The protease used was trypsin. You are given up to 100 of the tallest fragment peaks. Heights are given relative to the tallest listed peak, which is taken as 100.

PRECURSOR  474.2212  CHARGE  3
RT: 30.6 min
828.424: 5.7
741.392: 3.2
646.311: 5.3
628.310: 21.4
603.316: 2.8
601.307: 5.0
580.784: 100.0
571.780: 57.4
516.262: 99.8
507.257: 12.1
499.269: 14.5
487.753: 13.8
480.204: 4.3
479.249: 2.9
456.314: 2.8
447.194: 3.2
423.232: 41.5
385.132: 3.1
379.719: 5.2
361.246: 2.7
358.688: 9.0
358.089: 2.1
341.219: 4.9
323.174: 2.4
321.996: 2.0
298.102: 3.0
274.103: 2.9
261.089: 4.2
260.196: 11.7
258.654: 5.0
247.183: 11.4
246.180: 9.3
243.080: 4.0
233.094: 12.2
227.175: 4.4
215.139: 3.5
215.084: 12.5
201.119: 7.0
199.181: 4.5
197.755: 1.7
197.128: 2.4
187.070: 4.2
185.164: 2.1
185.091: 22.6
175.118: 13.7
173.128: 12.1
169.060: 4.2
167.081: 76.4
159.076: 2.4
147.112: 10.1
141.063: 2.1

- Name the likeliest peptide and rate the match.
  EMEGESLEANRR [very high]

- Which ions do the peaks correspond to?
  175.118 (y1) | 258.654 (y4^2+) | 323.174 (y5^2+) | 379.719 (y6^2+) | 423.232 (y7^2+) | 487.753 (y8^2+) | 516.262 (y9^2+) | 580.784 (y10^2+) | 646.311 (y11^2+) | 261.089 (b2) | 499.269 (y4-NH3) | 628.310 (y5-NH3) | 741.392 (y6-NH3) | 828.424 (y7-NH3) | 507.257 (y9-H2O^2+) | 571.780 (y10-H2O^2+) | 243.080 (b2-H2O) | 233.094 (a2) | 159.076 (int. EG-CO) | 169.060 (int. EG-H2O) | 187.070 (int. EG) | 274.103 (int. GES)

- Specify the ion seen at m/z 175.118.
  The peak at m/z 175.118 belongs to y1, i.e. the last residue (R), charge 1+.

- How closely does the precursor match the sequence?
  Theoretical m/z = 474.2210, thus error = +0.4 ppm.